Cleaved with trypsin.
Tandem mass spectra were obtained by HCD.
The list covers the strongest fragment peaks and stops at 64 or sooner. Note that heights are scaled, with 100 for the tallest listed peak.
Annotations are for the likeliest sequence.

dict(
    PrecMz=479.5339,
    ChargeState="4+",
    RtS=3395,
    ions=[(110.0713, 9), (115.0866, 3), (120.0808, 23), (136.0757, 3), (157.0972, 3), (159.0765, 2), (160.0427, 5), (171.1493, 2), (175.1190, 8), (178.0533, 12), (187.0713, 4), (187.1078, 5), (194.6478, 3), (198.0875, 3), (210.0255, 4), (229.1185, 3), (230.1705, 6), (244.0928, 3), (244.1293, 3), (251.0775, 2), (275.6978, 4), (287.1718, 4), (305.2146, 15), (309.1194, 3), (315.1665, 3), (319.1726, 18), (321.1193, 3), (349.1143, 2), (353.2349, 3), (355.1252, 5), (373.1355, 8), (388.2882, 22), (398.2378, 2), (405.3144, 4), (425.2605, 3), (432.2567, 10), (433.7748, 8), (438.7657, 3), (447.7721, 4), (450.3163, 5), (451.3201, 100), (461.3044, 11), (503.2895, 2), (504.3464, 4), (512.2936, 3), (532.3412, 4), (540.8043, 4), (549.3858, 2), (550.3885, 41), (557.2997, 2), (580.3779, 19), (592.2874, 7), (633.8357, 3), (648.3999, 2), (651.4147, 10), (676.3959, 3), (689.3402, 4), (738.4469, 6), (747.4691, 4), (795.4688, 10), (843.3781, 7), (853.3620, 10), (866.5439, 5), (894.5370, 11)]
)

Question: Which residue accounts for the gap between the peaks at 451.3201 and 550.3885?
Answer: The residue mass of valine (V) is 99.0684, which matches the gap of 99.0684.

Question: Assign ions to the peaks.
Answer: 451.3201 y1 | 550.3885 y2 | 275.6978 y2++ | 580.3779 b2 | 651.4147 b3 | 738.4469 b4 | 795.4688 b5 | 398.2378 b5++ | 894.5370 b6 | 447.7721 b6++ | 512.2936 b7++ | 540.8043 b8++ | 633.8357 b10++ | 438.7657 b6-H2O++ | 503.2895 b7-H2O++ | 866.5439 a6 | 157.0972 int. GV | 159.0765 int. AS | 187.0713 int. EG | 229.1185 int. VE | 244.0928 int. GAD | 244.1293 int. SGV | 315.1665 int. ASGV | 373.1355 int. EGAD | 504.3464 int. K(tmtpro)A | 648.3999 int. K(tmtpro)ASG | 120.0808 immonium F | 305.2146 intact tag

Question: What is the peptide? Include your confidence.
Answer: FK(tmtpro)ASGVEGADVVK(tmtpro)
Probability correct: 0.99